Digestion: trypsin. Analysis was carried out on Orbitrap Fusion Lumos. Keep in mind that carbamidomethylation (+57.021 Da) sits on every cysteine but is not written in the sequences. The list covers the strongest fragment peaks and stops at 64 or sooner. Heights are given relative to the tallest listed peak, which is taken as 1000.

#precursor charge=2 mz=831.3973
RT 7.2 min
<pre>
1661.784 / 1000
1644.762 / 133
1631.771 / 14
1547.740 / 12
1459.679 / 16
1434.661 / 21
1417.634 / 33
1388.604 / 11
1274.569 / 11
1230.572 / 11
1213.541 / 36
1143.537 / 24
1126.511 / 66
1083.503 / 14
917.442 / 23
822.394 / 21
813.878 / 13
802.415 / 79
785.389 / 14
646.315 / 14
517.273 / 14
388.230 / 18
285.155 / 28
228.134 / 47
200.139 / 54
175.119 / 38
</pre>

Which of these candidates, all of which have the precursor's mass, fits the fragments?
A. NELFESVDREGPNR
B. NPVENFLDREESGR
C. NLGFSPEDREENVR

Selected: C, NLGFSPEDREENVR.

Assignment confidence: high, 99%
Labelled peaks:
- y1, 175.119
- a2, 200.139
- b2, 228.134
- b3, 285.155
- y3, 388.230
- y4, 517.273
- y5, 646.315
- y6-NH3, 785.389
- y6, 802.415
- precursor-H2O++, 822.394
- y7, 917.442
- y9-NH3, 1126.511
- y9, 1143.537
- y10-NH3, 1213.541
- y10, 1230.572
- b11, 1274.569
- b12, 1388.604
- y12-NH3, 1417.634
- y12, 1434.661
- y13, 1547.740
- precursor, 1661.784